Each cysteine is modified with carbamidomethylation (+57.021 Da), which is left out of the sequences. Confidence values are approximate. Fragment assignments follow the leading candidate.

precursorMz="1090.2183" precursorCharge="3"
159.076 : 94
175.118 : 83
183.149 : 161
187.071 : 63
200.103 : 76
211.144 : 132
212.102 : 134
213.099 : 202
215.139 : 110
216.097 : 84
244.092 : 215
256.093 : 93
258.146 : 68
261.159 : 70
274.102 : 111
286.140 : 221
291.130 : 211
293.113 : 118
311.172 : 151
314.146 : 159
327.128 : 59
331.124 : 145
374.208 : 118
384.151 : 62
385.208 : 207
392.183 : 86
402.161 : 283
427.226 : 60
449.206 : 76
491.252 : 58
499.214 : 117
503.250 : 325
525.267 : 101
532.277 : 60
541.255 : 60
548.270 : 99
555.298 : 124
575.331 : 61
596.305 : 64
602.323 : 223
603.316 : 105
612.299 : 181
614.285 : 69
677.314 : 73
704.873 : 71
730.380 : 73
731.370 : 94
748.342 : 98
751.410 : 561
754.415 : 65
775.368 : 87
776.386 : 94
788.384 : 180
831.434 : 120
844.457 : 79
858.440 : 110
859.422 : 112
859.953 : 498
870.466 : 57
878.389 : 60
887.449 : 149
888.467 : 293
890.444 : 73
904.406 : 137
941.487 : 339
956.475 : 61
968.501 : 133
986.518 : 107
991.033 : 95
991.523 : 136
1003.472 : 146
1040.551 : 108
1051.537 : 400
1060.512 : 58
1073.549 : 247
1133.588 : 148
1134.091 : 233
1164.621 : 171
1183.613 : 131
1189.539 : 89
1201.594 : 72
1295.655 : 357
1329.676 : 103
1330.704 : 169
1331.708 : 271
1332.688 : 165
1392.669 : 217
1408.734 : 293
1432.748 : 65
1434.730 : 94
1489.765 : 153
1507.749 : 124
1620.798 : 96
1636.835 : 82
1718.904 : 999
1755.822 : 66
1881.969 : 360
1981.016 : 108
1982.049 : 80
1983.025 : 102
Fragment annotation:
159.076: b2
183.149: int PI-CO
187.071: int GE
211.144: int PI
212.102: int PN
213.099: y2
215.139: int IT
216.097: int DQ-CO
244.092: int DQ
256.093: b3-H2O
274.102: b3
286.140: int EVG
293.113: int YE
311.172: int PNV
314.146: y3
331.124: int SDQ
374.208: int PIY
384.151: b4-H2O
385.208: int VGEV
392.183: int YEV
402.161: b4
427.226: y4
449.206: int YEVG
491.252: int EVVY
499.214: b5
503.250: int PIYE
555.298: int PNVIM
602.323: int PIYEV
612.299: b6
704.873: y12++
751.410: y7
754.415: y13++
775.368: b7
859.953: y15++
870.466: y8-H2O
888.467: y8
904.406: b8
941.487: y16++
991.033: y17++
1003.472: b9
1040.551: y18++
1051.537: y9
1133.588: y20++
1134.091: y20++ M+1
1164.621: y10
1189.539: b11
1295.655: y11
1408.734: y12
1489.765: y26-NH3++
1718.904: y15
1881.969: y16
1981.016: y17
Possible identities:
* ASDQPIYEVGEVVYPNVIMIYHPQVITHG | near certain, 99%
Precursor error: +1.7 ppm | Intensity explained: 66% | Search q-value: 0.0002 | Taxon: Aquifex aeolicus | Neutral mass: 3267.633 Da | Peptide ends: one end was not made by the enzyme

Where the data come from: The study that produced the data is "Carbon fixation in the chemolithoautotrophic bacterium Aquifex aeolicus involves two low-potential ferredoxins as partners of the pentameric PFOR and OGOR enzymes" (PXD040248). Organism(s): Aquifex aeolicus. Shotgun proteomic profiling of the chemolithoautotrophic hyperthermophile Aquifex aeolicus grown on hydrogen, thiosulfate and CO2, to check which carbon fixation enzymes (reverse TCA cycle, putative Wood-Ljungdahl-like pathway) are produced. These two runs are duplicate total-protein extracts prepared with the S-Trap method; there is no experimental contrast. Recorded for this sample: strain: VF5; material: cells; medium: SME mineral medium with thiosulfate under H2/CO2; time: late exponential phase; extract: total protein extract (5% SDS), S-Trap digestion. Cleaved with trypsin. The peptide ions were fragmented by HCD; the mass spectrometer was Q Exactive.